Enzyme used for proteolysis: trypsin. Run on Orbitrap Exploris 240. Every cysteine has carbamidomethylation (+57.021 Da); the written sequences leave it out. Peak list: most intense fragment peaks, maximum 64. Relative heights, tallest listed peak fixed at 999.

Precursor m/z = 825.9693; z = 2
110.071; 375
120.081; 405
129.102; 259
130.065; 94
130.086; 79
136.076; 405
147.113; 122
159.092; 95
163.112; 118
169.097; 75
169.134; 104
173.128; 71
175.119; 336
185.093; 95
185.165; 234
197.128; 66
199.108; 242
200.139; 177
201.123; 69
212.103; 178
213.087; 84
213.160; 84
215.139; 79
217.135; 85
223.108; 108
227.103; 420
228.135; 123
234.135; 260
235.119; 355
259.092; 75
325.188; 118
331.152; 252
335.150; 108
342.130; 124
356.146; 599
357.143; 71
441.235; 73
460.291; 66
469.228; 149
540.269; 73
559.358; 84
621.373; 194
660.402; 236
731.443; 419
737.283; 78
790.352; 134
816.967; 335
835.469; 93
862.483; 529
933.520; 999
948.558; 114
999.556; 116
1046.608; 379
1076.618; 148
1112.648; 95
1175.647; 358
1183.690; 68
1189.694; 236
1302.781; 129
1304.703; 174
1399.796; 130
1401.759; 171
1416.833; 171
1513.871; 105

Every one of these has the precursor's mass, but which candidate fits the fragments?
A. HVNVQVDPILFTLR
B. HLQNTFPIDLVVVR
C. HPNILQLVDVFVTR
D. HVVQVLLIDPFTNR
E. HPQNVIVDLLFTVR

The peptide is HPNILQLVDVFVTR (C).

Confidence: high
Annotation: 110.071 -> immonium H; 120.081 -> immonium F; 175.119 -> y1; 235.119 -> b2; 325.188 -> internal-PNI; 331.152 -> b3-18; 621.373 -> y5; 816.967 -> parent-18^2; 835.469 -> y7; 948.558 -> y8; 1076.618 -> y9; 1189.694 -> y10; 1302.781 -> y11; 1399.796 -> y12-17; 1416.833 -> y12; 1513.871 -> y13
Likely interfering peptide: YSPEEIAMATVTALR, 2+, precursor 826.42. Ions: 460.291 -> y4; 559.358 -> y5; 660.402 -> y6; 731.443 -> y7; 862.483 -> y8; 933.520 -> y9; 1046.608 -> y10; 1175.647 -> y11